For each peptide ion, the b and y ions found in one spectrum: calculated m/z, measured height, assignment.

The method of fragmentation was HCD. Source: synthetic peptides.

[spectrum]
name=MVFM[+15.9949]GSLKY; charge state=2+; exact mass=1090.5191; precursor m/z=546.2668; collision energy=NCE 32
Peak m/z	I %	ion
182.081	28	y1
231.116	52	b2
310.176	34	y2
357.678	2	y6²⁺
378.185	15	b3
423.260	9	y3
431.212	22	y7²⁺
510.292	4	y4
525.220	3	b4
567.314	41	y5
714.349	33	y6
861.417	100	y7
960.486	22	y8

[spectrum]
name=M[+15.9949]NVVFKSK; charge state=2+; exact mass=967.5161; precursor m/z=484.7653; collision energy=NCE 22
Peak m/z	I %	ion
147.113	34	y1
234.145	37	y2
262.086	48	b2
361.154	86	b3
362.240	15	y3
460.222	30	b4
509.308	41	y4
607.291	8	b5
608.377	100	y5
707.445	42	y6
735.386	5	b6
821.488	12	y7

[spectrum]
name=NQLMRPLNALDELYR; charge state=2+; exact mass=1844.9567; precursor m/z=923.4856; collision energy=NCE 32
Peak m/z	I %	ion
175.119	40	y1
243.109	36	b2
338.182	8	y2
356.193	24	b3
451.266	26	y3
487.233	4	b4
519.779	5	b9²⁺
580.309	100	y4
602.322	2	y10²⁺
633.835	10	b11²⁺
643.334	26	b5
680.373	1	y11²⁺
695.336	7	y5
698.356	8	b12²⁺
745.893	3	y12²⁺
754.898	2	b13²⁺
802.435	5	y13²⁺
808.420	4	y6
836.430	2	b14²⁺
853.471	4	b7
866.464	5	y14²⁺
879.457	6	y7
967.514	5	b8
993.500	6	y8
1038.551	5	b9
1106.584	2	y9
1151.635	8	b10
1203.637	62	y10
1266.662	67	b11
1395.705	20	b12
1508.789	8	b13
1671.852	6	b14

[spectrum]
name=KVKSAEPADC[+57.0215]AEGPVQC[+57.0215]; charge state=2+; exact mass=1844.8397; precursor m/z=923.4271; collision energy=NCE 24
Peak m/z	I %	ion
179.048	4	y1
228.171	4	b2
307.107	30	y2
356.266	9	b3
503.228	14	y4
514.335	6	b5
560.250	36	y5
643.377	46	b6
672.317	4	b13²⁺
689.292	8	y6
720.843	3	b14²⁺
760.329	6	y7
770.377	19	b15²⁺
809.845	3	y15²⁺
811.467	6	b8
834.406	100	b16²⁺
859.380	4	y16²⁺
920.360	17	y8
926.494	29	b9
1035.387	3	y9
1086.525	5	b10
1157.562	11	b11
1203.477	35	y11
1286.604	29	b12
1332.520	4	y12
1343.626	13	b13
1490.589	4	y14
1539.747	23	b15

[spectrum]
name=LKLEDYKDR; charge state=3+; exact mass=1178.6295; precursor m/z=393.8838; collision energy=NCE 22
Peak m/z	I %	ion
175.119	3	y1
209.624	2	y3²⁺
242.186	7	b2
290.146	7	y2
291.156	100	y4²⁺
300.174	1	b5²⁺
348.669	4	y5²⁺
355.270	2	b3
413.190	5	y6²⁺
418.241	7	y3
469.733	85	y7²⁺
484.313	1	b4
503.266	1	b8²⁺
533.780	42	y8²⁺
581.304	3	y4
599.340	26	b5
696.331	6	y5
762.403	1	b6
825.374	3	y6
938.458	1	y7

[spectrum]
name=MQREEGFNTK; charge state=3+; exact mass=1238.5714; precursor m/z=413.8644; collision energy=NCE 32
Peak m/z	I %	ion
147.113	50	y1
208.607	2	b3²⁺
248.160	46	y2
260.106	3	b2
273.129	2	b4²⁺
337.650	1	b5²⁺
362.203	23	y3
416.207	4	b3
490.743	32	y8²⁺
509.272	10	y4
545.250	4	b4
554.773	100	y9²⁺
566.293	28	y5
674.293	4	b5
695.336	4	y6
731.314	13	b6
824.378	5	y7
878.383	5	b7
992.425	2	b8

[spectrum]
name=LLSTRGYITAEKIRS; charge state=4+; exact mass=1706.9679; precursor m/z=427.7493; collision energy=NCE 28
Peak m/z	I %	ion
106.050	1	y1
227.175	5	b2
252.169	2	y4²⁺
262.151	1	y2
314.207	1	b3
316.690	1	y5²⁺
352.208	4	y6²⁺
375.235	6	y3
396.224	1	b7²⁺
402.732	7	y7²⁺
459.274	2	y8²⁺
465.597	7	y12³⁺
494.607	100	y13³⁺
503.330	7	y4
532.302	62	y14³⁺
569.317	1	y10²⁺
632.373	8	y5
697.891	1	y12²⁺
703.410	7	y6
741.407	2	y13²⁺
791.441	2	b7
804.457	5	y7
917.541	1	y8